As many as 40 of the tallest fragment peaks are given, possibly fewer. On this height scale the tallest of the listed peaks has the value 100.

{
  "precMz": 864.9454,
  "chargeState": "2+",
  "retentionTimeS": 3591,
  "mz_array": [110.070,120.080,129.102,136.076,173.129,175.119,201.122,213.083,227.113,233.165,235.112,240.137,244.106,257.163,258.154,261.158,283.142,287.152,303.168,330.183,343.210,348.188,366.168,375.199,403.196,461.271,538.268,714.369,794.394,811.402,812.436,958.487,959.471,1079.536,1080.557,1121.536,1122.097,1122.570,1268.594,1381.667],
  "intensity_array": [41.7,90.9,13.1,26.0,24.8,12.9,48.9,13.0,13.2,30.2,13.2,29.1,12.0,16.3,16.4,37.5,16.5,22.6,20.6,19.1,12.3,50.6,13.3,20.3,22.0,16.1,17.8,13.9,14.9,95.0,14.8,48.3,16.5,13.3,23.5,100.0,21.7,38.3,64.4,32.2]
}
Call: SLFLFYFPAAYYAR
Conf.: almost certain, 99%
Chemical formula: C89H117N17O19 | Mass error: +2.9 ppm | Matched intensity: 64% | Bonds covered: 8 of 13 | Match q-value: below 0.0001 | Order not fixed by the main ion series: S1-L2, A9-A13
Peaks accounted for:
ion	m/z
y9	1121.536
y7	811.402
imm. F	120.080
y10	1268.594
b3	348.188
b2	201.122
y8	958.487
internal LF	261.158
y11	1381.667
internal LF-CO	233.165
imm. Y	136.076
a2	173.129
internal PAAY	403.196
b3-H2O	330.183
b4	461.271
y7-NH3	794.394
y6	714.369
y1	175.119

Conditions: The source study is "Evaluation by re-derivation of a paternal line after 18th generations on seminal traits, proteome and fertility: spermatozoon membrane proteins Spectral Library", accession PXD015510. Sampled organism(s): Oryctolagus cuniculus cuniculus. The sample: strain: paternal line R; material: spermatozoa. Cleavage enzyme: trypsin. Instrument used: TripleTOF 5600.